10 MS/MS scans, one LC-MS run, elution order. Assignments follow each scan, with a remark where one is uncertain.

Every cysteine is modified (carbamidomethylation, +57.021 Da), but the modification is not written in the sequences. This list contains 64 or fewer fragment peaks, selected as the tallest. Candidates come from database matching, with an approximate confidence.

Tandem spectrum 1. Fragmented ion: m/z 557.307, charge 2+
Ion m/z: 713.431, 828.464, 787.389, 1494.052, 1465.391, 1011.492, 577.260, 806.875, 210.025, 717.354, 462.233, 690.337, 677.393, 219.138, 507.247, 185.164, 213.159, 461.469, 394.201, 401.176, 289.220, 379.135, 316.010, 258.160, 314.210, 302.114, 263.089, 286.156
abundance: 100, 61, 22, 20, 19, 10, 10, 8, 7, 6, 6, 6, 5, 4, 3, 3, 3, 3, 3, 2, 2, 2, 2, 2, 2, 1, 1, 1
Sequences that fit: {"VWDPSAVIAR": 0.60}
Annotation: int(VI-CO) at 185.164; int(VI) at 213.159; a2 at 258.160; b2 at 286.156; int(WD) at 302.114; b3 at 401.176; y7 at 713.431; y8 at 828.464

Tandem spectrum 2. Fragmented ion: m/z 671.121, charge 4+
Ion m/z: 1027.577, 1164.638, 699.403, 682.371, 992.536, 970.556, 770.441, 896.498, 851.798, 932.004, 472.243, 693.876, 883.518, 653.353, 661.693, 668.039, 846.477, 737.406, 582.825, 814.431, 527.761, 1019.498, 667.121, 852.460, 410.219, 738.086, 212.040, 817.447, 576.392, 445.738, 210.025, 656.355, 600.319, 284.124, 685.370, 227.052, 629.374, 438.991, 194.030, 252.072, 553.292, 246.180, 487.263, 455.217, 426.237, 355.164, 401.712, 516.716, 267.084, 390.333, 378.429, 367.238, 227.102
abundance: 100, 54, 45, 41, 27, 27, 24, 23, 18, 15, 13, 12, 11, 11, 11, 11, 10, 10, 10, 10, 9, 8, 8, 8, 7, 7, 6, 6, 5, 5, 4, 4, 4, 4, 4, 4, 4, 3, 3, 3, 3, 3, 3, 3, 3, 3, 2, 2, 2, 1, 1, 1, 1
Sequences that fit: {"KLDDPIHATGGISVLHGSLAPEGAVVK": 0.99}
Share of listed intensity explained: 75% | From protein: Dihydroxy-acid dehydratase (ilvD, A0AAI9EK20)
Annotation: int(PE) at 227.102; y2 at 246.180; int(PEG) at 284.124; int(APEG) at 355.164; b7-NH3(2+) at 401.712; b7(2+) at 410.219; b8(2+) at 445.738; b4-NH3 at 455.217; b4 at 472.243; b9-H2O(2+) at 487.263; b11(2+) at 553.292; y12(2+) at 582.825; b18(3+) at 600.319; b13(2+) at 653.353; b20(3+) at 661.693; b6 at 682.371; b14-H2O(2+) at 693.876; y7 at 699.403; y23(3+) at 737.406; y8 at 770.441; y26(3+) at 851.798; y9 at 883.518; y19(2+) at 896.498; y20(2+) at 932.004; y10 at 970.556; y11 at 1027.577; y12 at 1164.638

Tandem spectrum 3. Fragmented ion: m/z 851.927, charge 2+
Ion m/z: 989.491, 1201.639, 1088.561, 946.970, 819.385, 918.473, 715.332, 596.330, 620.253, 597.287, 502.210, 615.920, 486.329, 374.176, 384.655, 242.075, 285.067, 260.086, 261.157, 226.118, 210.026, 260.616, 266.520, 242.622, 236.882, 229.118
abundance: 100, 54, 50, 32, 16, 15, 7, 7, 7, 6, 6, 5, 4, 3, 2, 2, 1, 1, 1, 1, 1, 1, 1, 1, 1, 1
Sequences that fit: {"GSDIEIVAVNDLTDNK": 0.90}
Share of listed intensity explained: 72% | From protein: Glyceraldehyde-3-phosphate dehydrogenase (gapA, A0AAI9EKG6)
Annotation: int(DI) at 229.118; b3-H2O at 242.075; b3 at 260.086; y2 at 261.157; b5 at 502.210; b6-H2O at 597.287; y7 at 819.385; y9 at 989.491; y10 at 1088.561; y11 at 1201.639

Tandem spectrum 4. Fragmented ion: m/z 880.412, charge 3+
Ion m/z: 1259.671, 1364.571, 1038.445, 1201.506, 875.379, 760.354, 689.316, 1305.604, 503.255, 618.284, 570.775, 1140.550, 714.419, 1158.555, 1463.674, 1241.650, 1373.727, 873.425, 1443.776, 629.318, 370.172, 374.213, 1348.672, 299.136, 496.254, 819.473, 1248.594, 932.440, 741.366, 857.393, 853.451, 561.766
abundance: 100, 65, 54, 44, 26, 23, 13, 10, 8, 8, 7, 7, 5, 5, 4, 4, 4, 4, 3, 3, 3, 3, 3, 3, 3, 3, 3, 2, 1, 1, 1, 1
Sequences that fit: {"LNASSTDIATTTVYYYDAADEGAAR": 0.90}
Share of listed intensity explained: 60% | From protein: LytR/CpsA/Psr regulator C-terminal domain-containing protein (CMN_02432, A0AAI8ZK11)
Annotation: y4 at 374.213; y5 at 503.255; y6 at 618.284; b7 at 689.316; y8 at 760.354; b9 at 873.425; y9 at 875.379; y10 at 1038.445; b12-H2O at 1158.555; y11 at 1201.506; y12 at 1364.571

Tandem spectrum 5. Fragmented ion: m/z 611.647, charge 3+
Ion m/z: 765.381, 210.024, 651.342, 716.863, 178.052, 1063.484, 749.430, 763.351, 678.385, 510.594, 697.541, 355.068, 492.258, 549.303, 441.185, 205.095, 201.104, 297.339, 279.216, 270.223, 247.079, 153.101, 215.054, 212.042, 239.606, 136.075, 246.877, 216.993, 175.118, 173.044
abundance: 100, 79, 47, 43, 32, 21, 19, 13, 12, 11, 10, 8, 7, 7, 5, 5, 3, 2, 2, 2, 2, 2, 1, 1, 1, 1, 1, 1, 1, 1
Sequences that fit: {"FGVPMGFGGPHAGYLAVR": 0.90}
Share of listed intensity explained: 56% | From protein: Glycine dehydrogenase (decarboxylating) (gcvP, A0AAI9EL29)
Annotation: imm Y at 136.075; y1 at 175.118; b2 at 205.095; y15(3+) at 510.594; y11(2+) at 549.303; y13(2+) at 651.342; y6 at 678.385; y14(2+) at 716.863; y7 at 749.430; y15(2+) at 765.381

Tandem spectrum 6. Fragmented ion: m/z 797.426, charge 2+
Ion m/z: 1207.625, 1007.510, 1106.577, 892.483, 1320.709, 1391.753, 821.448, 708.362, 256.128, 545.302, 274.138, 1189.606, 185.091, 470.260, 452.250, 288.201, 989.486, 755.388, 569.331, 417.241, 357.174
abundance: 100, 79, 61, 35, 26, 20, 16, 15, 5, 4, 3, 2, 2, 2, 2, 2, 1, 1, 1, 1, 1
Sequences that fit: {"TTALTVDALYQEIR": 0.99}
Share of listed intensity explained: 99% | From protein: Fe3+-siderophore ABC transporter,substrate binding protein (CMN_00335, A0AAI8ZG53)
Annotation: b2-H2O at 185.091; b3-H2O at 256.128; b3 at 274.138; y2 at 288.201; y3 at 417.241; b5-H2O at 470.260; y4 at 545.302; b6-H2O at 569.331; y5 at 708.362; b8-H2O at 755.388; y6 at 821.448; y7 at 892.483; y8 at 1007.510; y9 at 1106.577; y10-H2O at 1189.606; y10 at 1207.625; y11 at 1320.709; y12 at 1391.753

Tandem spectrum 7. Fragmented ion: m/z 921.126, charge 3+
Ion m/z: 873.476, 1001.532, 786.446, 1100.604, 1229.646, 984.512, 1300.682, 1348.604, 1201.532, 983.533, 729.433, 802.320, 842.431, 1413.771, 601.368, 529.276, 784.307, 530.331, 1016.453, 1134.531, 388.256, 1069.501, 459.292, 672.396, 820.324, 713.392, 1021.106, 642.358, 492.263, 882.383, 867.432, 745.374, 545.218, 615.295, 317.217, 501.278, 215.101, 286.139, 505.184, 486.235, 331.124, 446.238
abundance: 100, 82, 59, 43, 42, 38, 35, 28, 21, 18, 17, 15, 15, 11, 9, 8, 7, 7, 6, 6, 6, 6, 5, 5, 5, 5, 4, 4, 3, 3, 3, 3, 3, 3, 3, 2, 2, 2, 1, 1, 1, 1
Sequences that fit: {"DVASGDSSTPVGGAFIAEVQSGGAAAAAGLK": 0.99}
Share of listed intensity explained: 90% | From protein: Serine protease, family S1C (CMN_01248, A0AAI9EK62)
Annotation: b2 at 215.101; b3 at 286.139; y3 at 317.217; int(ASGD) at 331.124; y4 at 388.256; y5 at 459.292; y12-H2O(2+) at 492.263; y12(2+) at 501.278; int(PVGGAF) at 529.276; y6 at 530.331; b6 at 545.218; y7 at 601.368; y8 at 672.396; y9 at 729.433; y10 at 786.446; b9-H2O at 802.320; b9 at 820.324; y11 at 873.476; y12-H2O at 983.533; y12-NH3 at 984.512; y12 at 1001.532; b11 at 1016.453; y13 at 1100.604; b14 at 1201.532; y14 at 1229.646; y15 at 1300.682; b15 at 1348.604; y16 at 1413.771

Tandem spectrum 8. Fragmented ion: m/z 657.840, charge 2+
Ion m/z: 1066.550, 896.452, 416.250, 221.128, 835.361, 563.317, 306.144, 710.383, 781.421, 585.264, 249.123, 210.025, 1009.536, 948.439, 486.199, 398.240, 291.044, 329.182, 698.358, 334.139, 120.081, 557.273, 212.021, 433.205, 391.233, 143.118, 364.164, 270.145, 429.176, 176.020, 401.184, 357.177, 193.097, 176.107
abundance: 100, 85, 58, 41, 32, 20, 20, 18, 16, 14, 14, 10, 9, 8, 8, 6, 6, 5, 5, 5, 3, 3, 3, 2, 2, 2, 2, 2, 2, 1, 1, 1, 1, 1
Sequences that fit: {"TFGIDAFFPTAK": 0.99}
Share of listed intensity explained: 79% | From protein: Pyruvate dehydrogenase E1 component (aceE, A0AAI9EKC6)
Annotation: imm F at 120.081; a2 at 221.128; b2 at 249.123; int(PTA) at 270.145; b3 at 306.144; int(DAF) at 334.139; int(GIDA) at 357.177; y4-H2O at 398.240; y4 at 416.250; int(FGID) at 433.205; y5 at 563.317; y6 at 710.383; y7 at 781.421; y8 at 896.452; y9 at 1009.536; y10 at 1066.550

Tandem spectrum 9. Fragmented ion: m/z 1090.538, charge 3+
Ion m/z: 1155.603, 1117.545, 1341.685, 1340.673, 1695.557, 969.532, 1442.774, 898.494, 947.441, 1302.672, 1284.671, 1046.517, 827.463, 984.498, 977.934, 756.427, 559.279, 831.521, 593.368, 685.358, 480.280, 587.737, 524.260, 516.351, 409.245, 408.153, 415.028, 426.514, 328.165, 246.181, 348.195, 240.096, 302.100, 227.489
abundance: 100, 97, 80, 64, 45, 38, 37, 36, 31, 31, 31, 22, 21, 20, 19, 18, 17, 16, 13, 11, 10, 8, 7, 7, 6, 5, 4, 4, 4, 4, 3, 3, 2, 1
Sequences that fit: {"TPFTVTGDQVALAGDAEQQGQDAAAAYLAYVK": 0.90}
Share of listed intensity explained: 67% | From protein: Conserved secreted lipoprotein (CMN_02144, A0AAI8ZJG6)
Annotation: y2 at 246.181; b3-H2O at 328.165; y3 at 409.245; y4 at 480.280; y5 at 593.368; y6 at 756.427; y7 at 827.463; y8 at 898.494; b9 at 947.441; y9 at 969.532; b10 at 1046.517; b11 at 1117.545; y11 at 1155.603; y13 at 1340.673; b14-NH3 at 1341.685

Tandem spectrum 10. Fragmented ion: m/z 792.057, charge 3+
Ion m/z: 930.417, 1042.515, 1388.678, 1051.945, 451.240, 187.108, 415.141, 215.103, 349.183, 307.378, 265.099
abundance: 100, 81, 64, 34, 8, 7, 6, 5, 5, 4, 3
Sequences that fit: {"DVGTATLNDVTMLLHISEDSSR": 0.60}
Annotation: a2 at 187.108; b2 at 215.103; y3 at 349.183; y8 at 930.417; y12 at 1388.678

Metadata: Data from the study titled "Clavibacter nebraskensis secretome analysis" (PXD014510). Organism: Clavibacter nebraskensis NCPPB 2581. Sample conditions: material: bacterial secretome; strain: DOAB232 (weakly aggressive); medium: tomato xylem sap (non-host). Digest: trypsin. Recorded on Q Exactive.